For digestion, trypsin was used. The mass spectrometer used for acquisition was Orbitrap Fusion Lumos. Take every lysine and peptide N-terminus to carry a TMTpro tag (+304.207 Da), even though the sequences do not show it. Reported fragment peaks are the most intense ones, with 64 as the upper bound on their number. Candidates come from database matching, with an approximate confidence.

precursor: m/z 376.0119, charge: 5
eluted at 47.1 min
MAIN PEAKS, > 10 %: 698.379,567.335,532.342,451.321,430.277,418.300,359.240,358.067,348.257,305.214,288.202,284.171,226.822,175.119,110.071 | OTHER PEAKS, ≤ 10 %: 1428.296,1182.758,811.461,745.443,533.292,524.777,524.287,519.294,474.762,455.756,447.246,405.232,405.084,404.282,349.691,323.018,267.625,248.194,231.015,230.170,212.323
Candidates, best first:
- LNHSATHLMHAALR [99%]
Mods: only the fixed ones
Formula: C75[13C]7H135N25[15N]2O21S
Monoisotopic mass: 1875.0222 Da
Explained intensity: 63%
Bond coverage: 10 of 13
Peak assignments:
305.214 whole tag
110.071 immonium H
430.277 y4
359.240 y3
284.171 y5++
567.335 y5
532.342 b2
288.202 y2
698.379 y6
175.119 y1
418.300 b1
455.756 b6-H2O++
811.461 y7
524.287 b7-H2O++
349.691 y6++
405.232 b5-H2O++
474.762 y8++
533.292 b7++
524.777 b7-NH3++